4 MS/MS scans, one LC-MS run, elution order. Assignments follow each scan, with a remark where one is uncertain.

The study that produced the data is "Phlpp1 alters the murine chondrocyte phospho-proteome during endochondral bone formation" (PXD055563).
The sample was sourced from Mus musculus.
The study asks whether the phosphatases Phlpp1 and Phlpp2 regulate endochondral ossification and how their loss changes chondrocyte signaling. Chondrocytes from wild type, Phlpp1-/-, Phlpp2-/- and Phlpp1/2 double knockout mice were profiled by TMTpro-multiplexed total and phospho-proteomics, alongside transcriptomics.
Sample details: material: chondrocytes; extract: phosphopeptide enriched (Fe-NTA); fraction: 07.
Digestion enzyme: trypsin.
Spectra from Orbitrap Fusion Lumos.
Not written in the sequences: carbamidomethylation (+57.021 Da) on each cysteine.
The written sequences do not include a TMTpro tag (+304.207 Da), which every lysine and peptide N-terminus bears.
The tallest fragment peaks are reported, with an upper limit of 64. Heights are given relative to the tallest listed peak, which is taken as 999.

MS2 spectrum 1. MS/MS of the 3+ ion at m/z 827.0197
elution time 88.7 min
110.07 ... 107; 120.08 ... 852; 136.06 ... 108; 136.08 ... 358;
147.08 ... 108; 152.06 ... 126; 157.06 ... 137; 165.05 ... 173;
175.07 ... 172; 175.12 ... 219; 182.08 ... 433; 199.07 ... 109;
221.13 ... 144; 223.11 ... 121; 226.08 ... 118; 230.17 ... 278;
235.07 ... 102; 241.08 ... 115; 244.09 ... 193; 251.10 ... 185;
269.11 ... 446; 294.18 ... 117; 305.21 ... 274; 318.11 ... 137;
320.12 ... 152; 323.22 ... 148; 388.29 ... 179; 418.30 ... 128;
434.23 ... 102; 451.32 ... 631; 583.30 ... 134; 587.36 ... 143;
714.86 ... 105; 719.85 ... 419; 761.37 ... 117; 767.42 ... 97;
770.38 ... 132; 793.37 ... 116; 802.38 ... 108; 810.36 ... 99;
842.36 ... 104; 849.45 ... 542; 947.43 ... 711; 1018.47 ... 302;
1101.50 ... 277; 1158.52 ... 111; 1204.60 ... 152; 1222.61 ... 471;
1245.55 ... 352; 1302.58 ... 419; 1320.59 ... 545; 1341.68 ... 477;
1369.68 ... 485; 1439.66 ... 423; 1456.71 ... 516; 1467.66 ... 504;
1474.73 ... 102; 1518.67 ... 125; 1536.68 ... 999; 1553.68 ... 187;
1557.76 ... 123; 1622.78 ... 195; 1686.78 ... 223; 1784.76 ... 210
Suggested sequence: RGS(ph)FDATGSGFSM(ox)TFSSSSY
P(correct): 99%
Assignments:
110.07 ... 107 (unassigned); 120.08 ... 852 (imm(F)); 136.06 ... 108 (unassigned); 136.08 ... 358 (imm(Y));
147.08 ... 108 (int(SS-CO)); 152.06 ... 126 (unassigned); 157.06 ... 137 (int(SS-H2O)); 165.05 ... 173 (unassigned);
175.07 ... 172 (int(SS)); 175.12 ... 219 (unassigned); 182.08 ... 433 (y1+); 199.07 ... 109 (unassigned);
221.13 ... 144 (unassigned); 223.11 ... 121 (unassigned); 226.08 ... 118 (unassigned); 230.17 ... 278 (unassigned);
235.07 ... 102 (int(SM(ox))); 241.08 ... 115 (unassigned); 244.09 ... 193 (unassigned); 251.10 ... 185 (y2-H2O+);
269.11 ... 446 (y2+); 294.18 ... 117 (b3-H3PO4++); 305.21 ... 274 (tag ion); 318.11 ... 137 (unassigned);
320.12 ... 152 (unassigned); 323.22 ... 148 (unassigned); 388.29 ... 179 (unassigned); 418.30 ... 128 (unassigned);
434.23 ... 102 (unassigned); 451.32 ... 631 (unassigned); 583.30 ... 134 (b9-H3PO4++); 587.36 ... 143 (b3-H3PO4+);
714.86 ... 105 (unassigned); 719.85 ... 419 (unassigned); 761.37 ... 117 (unassigned); 767.42 ... 97 (unassigned);
770.38 ... 132 (unassigned); 793.37 ... 116 (unassigned); 802.38 ... 108 (b13-H3PO4++); 810.36 ... 99 (unassigned);
842.36 ... 104 (b13-H2O++); 849.45 ... 542 (b5-H3PO4+); 947.43 ... 711 (b5+); 1018.47 ... 302 (b6+);
1101.50 ... 277 (b7-H2O+); 1158.52 ... 111 (b8-H2O+); 1204.60 ... 152 (unassigned); 1222.61 ... 471 (b10-H3PO4+);
1245.55 ... 352 (b9-H2O+); 1302.58 ... 419 (b10-H2O+); 1320.59 ... 545 (b10+); 1341.68 ... 477 (unassigned);
1369.68 ... 485 (b11-H3PO4+); 1439.66 ... 423 (a11+); 1456.71 ... 516 (b12-H3PO4+); 1467.66 ... 504 (b11+);
1474.73 ... 102 (unassigned); 1518.67 ... 125 (unassigned); 1536.68 ... 999 (b12-H2O+); 1553.68 ... 187 (unassigned);
1557.76 ... 123 (unassigned); 1622.78 ... 195 (unassigned); 1686.78 ... 223 (unassigned); 1784.76 ... 210 (b14-H2O+)

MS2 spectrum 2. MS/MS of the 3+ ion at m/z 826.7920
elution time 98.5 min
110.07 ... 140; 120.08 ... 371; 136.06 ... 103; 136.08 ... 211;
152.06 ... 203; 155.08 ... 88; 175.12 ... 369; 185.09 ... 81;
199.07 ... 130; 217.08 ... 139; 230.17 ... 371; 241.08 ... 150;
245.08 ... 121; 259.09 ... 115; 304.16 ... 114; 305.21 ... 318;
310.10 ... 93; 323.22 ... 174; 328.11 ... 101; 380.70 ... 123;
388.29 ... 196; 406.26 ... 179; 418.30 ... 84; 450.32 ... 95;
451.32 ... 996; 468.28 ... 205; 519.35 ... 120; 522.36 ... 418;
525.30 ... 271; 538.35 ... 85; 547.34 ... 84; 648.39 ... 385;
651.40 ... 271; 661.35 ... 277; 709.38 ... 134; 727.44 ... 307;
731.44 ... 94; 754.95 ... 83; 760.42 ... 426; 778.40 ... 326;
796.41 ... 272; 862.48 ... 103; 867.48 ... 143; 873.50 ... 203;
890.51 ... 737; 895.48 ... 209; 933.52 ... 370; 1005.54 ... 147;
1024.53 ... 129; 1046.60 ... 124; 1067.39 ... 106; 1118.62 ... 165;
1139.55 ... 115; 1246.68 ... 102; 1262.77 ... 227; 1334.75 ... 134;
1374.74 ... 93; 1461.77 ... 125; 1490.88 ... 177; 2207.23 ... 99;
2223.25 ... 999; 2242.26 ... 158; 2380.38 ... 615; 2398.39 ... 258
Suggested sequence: KS(ph)LSQQLDYPILGTAR
P(correct): 65%
Other candidates: KSLS(ph)QQLDYPILGTAR 35%
Too few site-determining ions to place the modification firmly.
Assignments (top candidate):
110.07 ... 140 (unassigned); 120.08 ... 371 (unassigned); 136.06 ... 103 (unassigned); 136.08 ... 211 (imm(Y));
152.06 ... 203 (unassigned); 155.08 ... 88 (unassigned); 175.12 ... 369 (y1+); 185.09 ... 81 (unassigned);
199.07 ... 130 (unassigned); 217.08 ... 139 (unassigned); 230.17 ... 371 (unassigned); 241.08 ... 150 (unassigned);
245.08 ... 121 (unassigned); 259.09 ... 115 (unassigned); 304.16 ... 114 (unassigned); 305.21 ... 318 (tag ion);
310.10 ... 93 (unassigned); 323.22 ... 174 (unassigned); 328.11 ... 101 (unassigned); 380.70 ... 123 (unassigned);
388.29 ... 196 (unassigned); 406.26 ... 179 (unassigned); 418.30 ... 84 (unassigned); 450.32 ... 95 (unassigned);
451.32 ... 996 (unassigned); 468.28 ... 205 (unassigned); 519.35 ... 120 (unassigned); 522.36 ... 418 (unassigned);
525.30 ... 271 (unassigned); 538.35 ... 85 (unassigned); 547.34 ... 84 (unassigned); 648.39 ... 385 (unassigned);
651.40 ... 271 (unassigned); 661.35 ... 277 (unassigned); 709.38 ... 134 (unassigned); 727.44 ... 307 (y7+);
731.44 ... 94 (unassigned); 754.95 ... 83 (unassigned); 760.42 ... 426 (unassigned); 778.40 ... 326 (unassigned);
796.41 ... 272 (unassigned); 862.48 ... 103 (unassigned); 867.48 ... 143 (unassigned); 873.50 ... 203 (unassigned);
890.51 ... 737 (y8+); 895.48 ... 209 (unassigned); 933.52 ... 370 (unassigned); 1005.54 ... 147 (y9+);
1024.53 ... 129 (unassigned); 1046.60 ... 124 (unassigned); 1067.39 ... 106 (unassigned); 1118.62 ... 165 (y10+);
1139.55 ... 115 (unassigned); 1246.68 ... 102 (y11+); 1262.77 ... 227 (b6-H3PO4+); 1334.75 ... 134 (unassigned);
1374.74 ... 93 (y12+); 1461.77 ... 125 (y13+); 1490.88 ... 177 (b8-H3PO4+); 2207.23 ... 99 (unassigned);
2223.25 ... 999 (unassigned); 2242.26 ... 158 (unassigned); 2380.38 ... 615 (unassigned); 2398.39 ... 258 (unassigned)

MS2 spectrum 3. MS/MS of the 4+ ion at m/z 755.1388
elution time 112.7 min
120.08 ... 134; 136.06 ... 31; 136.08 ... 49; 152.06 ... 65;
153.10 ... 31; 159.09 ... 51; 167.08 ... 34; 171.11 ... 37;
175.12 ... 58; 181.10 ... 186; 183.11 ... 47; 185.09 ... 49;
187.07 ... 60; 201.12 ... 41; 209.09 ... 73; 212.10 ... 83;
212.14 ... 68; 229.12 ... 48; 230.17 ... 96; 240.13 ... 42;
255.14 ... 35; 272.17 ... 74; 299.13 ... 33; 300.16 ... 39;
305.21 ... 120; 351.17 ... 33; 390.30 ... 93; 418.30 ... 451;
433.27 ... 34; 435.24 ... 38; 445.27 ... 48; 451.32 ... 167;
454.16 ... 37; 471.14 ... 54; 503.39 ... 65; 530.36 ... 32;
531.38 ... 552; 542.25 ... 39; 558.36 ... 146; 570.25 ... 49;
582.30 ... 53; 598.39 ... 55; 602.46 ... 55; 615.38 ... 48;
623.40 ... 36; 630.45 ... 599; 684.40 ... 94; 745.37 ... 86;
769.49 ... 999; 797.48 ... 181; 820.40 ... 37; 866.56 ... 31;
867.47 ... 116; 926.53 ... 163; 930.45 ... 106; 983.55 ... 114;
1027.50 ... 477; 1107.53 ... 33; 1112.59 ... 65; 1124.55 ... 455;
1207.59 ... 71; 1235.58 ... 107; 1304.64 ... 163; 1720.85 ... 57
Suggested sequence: LIVPNSN(deam)GVITTTPT(ph)PPGQYFYPR
P(correct): 80%
Other candidates: LIVPN(deam)SNGVITTTPT(ph)PPGQYFYPR 10%
Assignments (top candidate):
120.08 ... 134 (imm(F)); 136.06 ... 31 (unassigned); 136.08 ... 49 (imm(Y)); 152.06 ... 65 (unassigned);
153.10 ... 31 (unassigned); 159.09 ... 51 (unassigned); 167.08 ... 34 (unassigned); 171.11 ... 37 (unassigned);
175.12 ... 58 (y1+); 181.10 ... 186 (unassigned); 183.11 ... 47 (unassigned); 185.09 ... 49 (unassigned);
187.07 ... 60 (unassigned); 201.12 ... 41 (unassigned); 209.09 ... 73 (unassigned); 212.10 ... 83 (int(PN));
212.14 ... 68 (unassigned); 229.12 ... 48 (unassigned); 230.17 ... 96 (unassigned); 240.13 ... 42 (unassigned);
255.14 ... 35 (y2-NH3+); 272.17 ... 74 (y2+); 299.13 ... 33 (int(PNS)); 300.16 ... 39 (int(TTP));
305.21 ... 120 (tag ion); 351.17 ... 33 (unassigned); 390.30 ... 93 (a1+); 418.30 ... 451 (b1+);
433.27 ... 34 (unassigned); 435.24 ... 38 (y3+); 445.27 ... 48 (unassigned); 451.32 ... 167 (unassigned);
454.16 ... 37 (unassigned); 471.14 ... 54 (unassigned); 503.39 ... 65 (a2+); 530.36 ... 32 (unassigned);
531.38 ... 552 (b2+); 542.25 ... 39 (unassigned); 558.36 ... 146 (unassigned); 570.25 ... 49 (int(PNSN(deam)GV));
582.30 ... 53 (y4+); 598.39 ... 55 (unassigned); 602.46 ... 55 (a3+); 615.38 ... 48 (unassigned);
623.40 ... 36 (unassigned); 630.45 ... 599 (b3+); 684.40 ... 94 (unassigned); 745.37 ... 86 (y5+);
769.49 ... 999 (unassigned); 797.48 ... 181 (unassigned); 820.40 ... 37 (unassigned); 866.56 ... 31 (unassigned);
867.47 ... 116 (unassigned); 926.53 ... 163 (unassigned); 930.45 ... 106 (y7+); 983.55 ... 114 (unassigned);
1027.50 ... 477 (y8+); 1107.53 ... 33 (y9-NH3+); 1112.59 ... 65 (unassigned); 1124.55 ... 455 (y9+);
1207.59 ... 71 (y10-H3PO4+); 1235.58 ... 107 (unassigned); 1304.64 ... 163 (y11-H3PO4+); 1720.85 ... 57 (unassigned)

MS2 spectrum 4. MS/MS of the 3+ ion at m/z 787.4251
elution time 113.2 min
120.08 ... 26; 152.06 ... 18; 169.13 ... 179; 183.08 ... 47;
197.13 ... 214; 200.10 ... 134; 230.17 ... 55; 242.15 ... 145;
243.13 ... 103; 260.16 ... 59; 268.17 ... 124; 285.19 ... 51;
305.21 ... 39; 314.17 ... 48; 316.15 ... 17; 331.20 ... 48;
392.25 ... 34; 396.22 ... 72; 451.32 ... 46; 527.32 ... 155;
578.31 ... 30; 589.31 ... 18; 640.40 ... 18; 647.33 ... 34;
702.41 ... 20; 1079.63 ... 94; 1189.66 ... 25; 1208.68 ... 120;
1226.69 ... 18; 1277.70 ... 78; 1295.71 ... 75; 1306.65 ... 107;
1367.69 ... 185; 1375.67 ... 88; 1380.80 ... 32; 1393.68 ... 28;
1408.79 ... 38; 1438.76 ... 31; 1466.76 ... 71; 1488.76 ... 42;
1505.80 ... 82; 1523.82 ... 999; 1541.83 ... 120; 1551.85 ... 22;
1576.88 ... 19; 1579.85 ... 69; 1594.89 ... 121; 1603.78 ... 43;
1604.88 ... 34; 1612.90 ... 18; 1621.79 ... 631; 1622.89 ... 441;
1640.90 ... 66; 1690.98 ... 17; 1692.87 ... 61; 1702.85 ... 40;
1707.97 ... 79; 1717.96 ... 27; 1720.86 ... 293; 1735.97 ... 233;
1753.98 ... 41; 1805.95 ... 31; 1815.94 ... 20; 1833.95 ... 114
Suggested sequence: SGES(ph)KESLDVIPVAQL
P(correct): 99%
Assignments:
120.08 ... 26 (unassigned); 152.06 ... 18 (unassigned); 169.13 ... 179 (int(PV-CO)); 183.08 ... 47 (unassigned);
197.13 ... 214 (int(PV)); 200.10 ... 134 (int(AQ)); 230.17 ... 55 (unassigned); 242.15 ... 145 (y2-H2O+);
243.13 ... 103 (y2-NH3+); 260.16 ... 59 (y2+); 268.17 ... 124 (int(PVA)); 285.19 ... 51 (unassigned);
305.21 ... 39 (tag ion); 314.17 ... 48 (y3-NH3+); 316.15 ... 17 (int(SLD)); 331.20 ... 48 (y3+);
392.25 ... 34 (b1+); 396.22 ... 72 (int(PVAQ)); 451.32 ... 46 (unassigned); 527.32 ... 155 (y5+);
578.31 ... 30 (b3+); 589.31 ... 18 (b5++); 640.40 ... 18 (y6+); 647.33 ... 34 (b4-H3PO4+);
702.41 ... 20 (unassigned); 1079.63 ... 94 (b5-H3PO4+); 1189.66 ... 25 (unassigned); 1208.68 ... 120 (b6-H3PO4+);
1226.69 ... 18 (unassigned); 1277.70 ... 78 (unassigned); 1295.71 ... 75 (b7-H3PO4+); 1306.65 ... 107 (b6+);
1367.69 ... 185 (unassigned); 1375.67 ... 88 (b7-H2O+); 1380.80 ... 32 (unassigned); 1393.68 ... 28 (b7+);
1408.79 ... 38 (b8-H3PO4+); 1438.76 ... 31 (unassigned); 1466.76 ... 71 (unassigned); 1488.76 ... 42 (b8-H2O+);
1505.80 ... 82 (unassigned); 1523.82 ... 999 (b9-H3PO4+); 1541.83 ... 120 (unassigned); 1551.85 ... 22 (unassigned);
1576.88 ... 19 (unassigned); 1579.85 ... 69 (unassigned); 1594.89 ... 121 (unassigned); 1603.78 ... 43 (b9-H2O+);
1604.88 ... 34 (unassigned); 1612.90 ... 18 (unassigned); 1621.79 ... 631 (b9+); 1622.89 ... 441 (b10-H3PO4+);
1640.90 ... 66 (unassigned); 1690.98 ... 17 (unassigned); 1692.87 ... 61 (a10+); 1702.85 ... 40 (b10-H2O+);
1707.97 ... 79 (unassigned); 1717.96 ... 27 (unassigned); 1720.86 ... 293 (b10+); 1735.97 ... 233 (b11-H3PO4+);
1753.98 ... 41 (unassigned); 1805.95 ... 31 (a11+); 1815.94 ... 20 (b11-H2O+); 1833.95 ... 114 (b11+)